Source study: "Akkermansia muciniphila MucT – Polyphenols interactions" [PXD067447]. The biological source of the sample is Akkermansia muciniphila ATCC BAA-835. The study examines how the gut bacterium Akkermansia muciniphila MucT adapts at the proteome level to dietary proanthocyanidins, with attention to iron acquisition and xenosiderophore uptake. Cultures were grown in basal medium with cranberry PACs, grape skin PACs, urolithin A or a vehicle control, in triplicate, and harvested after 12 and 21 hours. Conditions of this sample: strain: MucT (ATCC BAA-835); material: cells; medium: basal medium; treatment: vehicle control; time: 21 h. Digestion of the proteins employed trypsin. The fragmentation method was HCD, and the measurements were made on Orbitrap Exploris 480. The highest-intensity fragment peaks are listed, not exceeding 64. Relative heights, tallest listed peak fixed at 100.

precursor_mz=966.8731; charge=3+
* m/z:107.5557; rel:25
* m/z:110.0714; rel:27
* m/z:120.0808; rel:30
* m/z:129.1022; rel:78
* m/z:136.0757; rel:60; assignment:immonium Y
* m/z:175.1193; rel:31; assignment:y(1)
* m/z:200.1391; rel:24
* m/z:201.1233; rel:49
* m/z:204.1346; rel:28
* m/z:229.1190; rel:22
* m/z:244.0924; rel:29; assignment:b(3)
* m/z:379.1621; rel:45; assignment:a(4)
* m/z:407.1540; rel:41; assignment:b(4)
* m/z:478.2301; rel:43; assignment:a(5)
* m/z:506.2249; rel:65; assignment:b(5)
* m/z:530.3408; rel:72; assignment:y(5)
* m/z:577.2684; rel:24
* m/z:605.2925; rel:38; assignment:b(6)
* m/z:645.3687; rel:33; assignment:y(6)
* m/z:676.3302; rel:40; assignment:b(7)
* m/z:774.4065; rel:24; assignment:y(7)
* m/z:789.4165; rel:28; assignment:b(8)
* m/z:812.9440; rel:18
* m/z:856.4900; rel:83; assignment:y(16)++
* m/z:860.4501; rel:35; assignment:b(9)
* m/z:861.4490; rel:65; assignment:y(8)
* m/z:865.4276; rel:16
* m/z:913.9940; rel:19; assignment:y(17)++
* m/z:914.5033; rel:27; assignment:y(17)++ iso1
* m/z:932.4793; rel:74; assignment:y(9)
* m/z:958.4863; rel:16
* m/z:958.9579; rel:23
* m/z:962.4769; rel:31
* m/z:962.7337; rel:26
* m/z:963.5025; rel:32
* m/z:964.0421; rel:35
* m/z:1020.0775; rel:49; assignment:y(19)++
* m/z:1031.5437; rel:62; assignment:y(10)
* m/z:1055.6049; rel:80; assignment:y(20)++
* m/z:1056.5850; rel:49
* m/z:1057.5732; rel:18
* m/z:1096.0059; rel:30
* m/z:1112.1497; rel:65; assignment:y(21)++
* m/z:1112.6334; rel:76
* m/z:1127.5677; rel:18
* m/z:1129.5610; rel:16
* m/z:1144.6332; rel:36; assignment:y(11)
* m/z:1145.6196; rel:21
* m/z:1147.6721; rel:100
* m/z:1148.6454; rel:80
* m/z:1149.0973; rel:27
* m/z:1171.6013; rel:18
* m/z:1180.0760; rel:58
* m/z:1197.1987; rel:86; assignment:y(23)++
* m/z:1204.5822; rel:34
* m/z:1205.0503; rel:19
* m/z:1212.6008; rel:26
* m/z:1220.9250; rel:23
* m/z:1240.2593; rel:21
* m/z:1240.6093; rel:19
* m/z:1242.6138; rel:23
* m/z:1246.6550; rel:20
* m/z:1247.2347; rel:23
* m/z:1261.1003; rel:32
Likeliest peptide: AGDYVVALAIVDPQKTLLVASEN(+0.98)GLGKR - near certain, 99%
Modifications: deamidation on N23
Calculated monoisotopic mass: 2897.5862 Da
Precursor mass error: +3.9 ppm
Bonds covered: 17 of 27
Measured neutral mass: 2897.597 Da
Stretches of unproven order: A1-D3, I10-V11, P13-L17, G24-K27